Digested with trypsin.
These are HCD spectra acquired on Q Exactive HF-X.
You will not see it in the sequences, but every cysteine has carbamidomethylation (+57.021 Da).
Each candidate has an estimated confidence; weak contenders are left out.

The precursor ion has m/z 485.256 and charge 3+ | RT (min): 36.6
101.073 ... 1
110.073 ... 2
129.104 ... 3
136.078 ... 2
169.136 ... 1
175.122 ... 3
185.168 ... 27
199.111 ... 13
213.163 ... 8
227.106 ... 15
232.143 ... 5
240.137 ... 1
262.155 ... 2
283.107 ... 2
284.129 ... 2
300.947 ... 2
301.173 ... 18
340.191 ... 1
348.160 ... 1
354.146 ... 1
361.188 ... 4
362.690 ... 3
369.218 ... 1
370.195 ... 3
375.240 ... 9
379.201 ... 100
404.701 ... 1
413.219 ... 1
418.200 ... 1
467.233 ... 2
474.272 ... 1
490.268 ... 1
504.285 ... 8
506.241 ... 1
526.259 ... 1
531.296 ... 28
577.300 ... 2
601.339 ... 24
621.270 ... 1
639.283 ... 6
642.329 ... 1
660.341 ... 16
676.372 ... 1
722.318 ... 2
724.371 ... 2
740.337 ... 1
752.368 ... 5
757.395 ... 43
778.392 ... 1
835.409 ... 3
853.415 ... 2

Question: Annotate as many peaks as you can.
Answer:
immonium H 110.07
y1 175.12
y2 262.16
y5++ 301.17
internal PEI 340.19
internal SEH 354.15
y3 375.24
b4 467.23
y4 504.29
b5-H2O 506.24
y5 601.34
b6-H2O 621.27
b6 639.28
a7 724.37
b7 752.37
b8-H2O 835.41
b8 853.42

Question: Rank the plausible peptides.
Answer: LSEHGDLTPEISR
Certainty: 99%
Other candidates: none found
Probably mixed in: LVPEGIEGR [z=2] - b2 213.16, y2 232.14, y3 361.19, y4 474.27, y5 531.30, y6 660.34, y7 757.40